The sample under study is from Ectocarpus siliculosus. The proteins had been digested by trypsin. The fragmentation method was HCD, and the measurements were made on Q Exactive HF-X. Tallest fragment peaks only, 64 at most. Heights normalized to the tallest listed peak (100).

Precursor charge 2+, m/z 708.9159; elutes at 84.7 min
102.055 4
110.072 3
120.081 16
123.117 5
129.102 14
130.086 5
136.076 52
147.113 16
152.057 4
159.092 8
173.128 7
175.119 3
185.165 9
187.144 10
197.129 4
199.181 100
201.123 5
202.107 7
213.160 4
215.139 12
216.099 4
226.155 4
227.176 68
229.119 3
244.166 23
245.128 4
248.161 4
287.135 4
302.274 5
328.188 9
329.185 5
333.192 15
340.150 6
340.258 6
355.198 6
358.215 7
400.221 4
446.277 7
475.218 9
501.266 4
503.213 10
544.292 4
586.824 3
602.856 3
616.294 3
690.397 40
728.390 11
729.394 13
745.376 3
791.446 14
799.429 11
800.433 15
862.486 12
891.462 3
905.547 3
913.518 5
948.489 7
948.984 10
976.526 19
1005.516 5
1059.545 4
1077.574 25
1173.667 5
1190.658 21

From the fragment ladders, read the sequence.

Neutral mass 1415.817 Da (precursor m/z 708.9159, 2+).

With water plus a proton (19.018) as the starting point, the y ladder from the C-terminus reads:
y1 147.113: +128.095 = K
y2 333.192: +186.079 = W
y3 446.277: +113.085 = L/I
y5 690.397: +244.120 = possibly F + P, or L/I + M (order not shown)
y6 791.446: +101.049 = T
y7 862.486: +71.040 = A
y8 976.526: +114.040 = N
y9 1077.574: +101.048 = T
y10 1190.658: +113.084 = L/I
Going from the last y ion to the whole peptide (MH+): 226.17 = tentatively L/I + L/I

Beginning at a proton (1.007), read the b ions from the N-terminus:
b2 227.176: +226.169 = tentatively L/I + L/I
b3 340.258: +113.082 = L/I

Combined: <226.169>LTNAT<244.120>LWK. These steps give only the mass of each gap. Leu and Ile weigh the same, so both are written L.

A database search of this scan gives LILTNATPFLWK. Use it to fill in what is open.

226.169 = LI (calculated 226.168)
244.120 = PF (calculated 244.121)
The whole peptide comes to 1415.818 Da, against 1415.817 measured.

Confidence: firm
Ions assigned:
147.113 y_1
333.192 y_2
446.277 y_3
690.397 y_5
791.446 y_6
862.486 y_7
976.526 y_8
1077.574 y_9
1190.658 y_10
227.176 b_2
340.258 b_3
129.102 y_1-H2O
130.086 y_1-NH3
586.824 y_10-H2O++
199.181 a_2
187.144 int(LT-CO)
197.129 int(LT-H2O)
215.139 int(LT)
216.099 int(TN)
245.128 int(PF)
287.135 int(TNA)
329.185 int(LTN)
358.215 int(PFL)
400.221 int(LTNA)
544.292 int(PFLW)
120.081 F immonium
159.092 W immonium